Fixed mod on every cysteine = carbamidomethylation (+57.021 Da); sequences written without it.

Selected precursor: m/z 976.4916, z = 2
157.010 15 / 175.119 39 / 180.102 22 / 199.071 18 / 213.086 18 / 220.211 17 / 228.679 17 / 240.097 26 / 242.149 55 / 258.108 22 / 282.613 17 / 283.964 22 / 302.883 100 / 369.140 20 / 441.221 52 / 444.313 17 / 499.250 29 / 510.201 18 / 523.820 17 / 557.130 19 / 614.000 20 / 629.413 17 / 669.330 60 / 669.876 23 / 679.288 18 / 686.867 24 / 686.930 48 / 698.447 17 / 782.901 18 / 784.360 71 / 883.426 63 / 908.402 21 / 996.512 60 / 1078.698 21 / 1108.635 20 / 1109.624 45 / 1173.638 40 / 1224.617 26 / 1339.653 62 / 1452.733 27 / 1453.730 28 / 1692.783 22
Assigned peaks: 175.119 -> y1 +R, 441.221 -> y3 +HQ(+0.98), 669.330 -> y5 +LD, 784.360 -> y6 +D, 883.426 -> y7 +V, 996.512 -> y8 +L, 1224.617 -> y10 +DL, 1339.653 -> y11 +D, 1452.733 -> y12 +L, 242.149 -> b2 +LQ, 499.250 -> b4 +QE, 240.097 -> int QE-H2O, 258.108 -> int QE, 1453.730 -> y12 13C
Plausible peptides:
1. LQQELDDLLVDLDHQ(+0.98)R as its M+1 isotope (90%)
Modified residues: deamidation on Q15 | Elemental formula: C83H135N23O31 | Monoisotopic mass: 1949.9694 Da | Bonds covered: 10 of 15 | Organism: Mus musculus | Neutral mass: 1950.969 Da (M+1 peak)

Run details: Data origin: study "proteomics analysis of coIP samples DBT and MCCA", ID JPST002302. The sample was sourced from Mus musculus. Sample conditions: treatment: IgG control pull-down. The proteins underwent trypsin digestion. MS instrument: Q Exactive | fragmentation: HCD.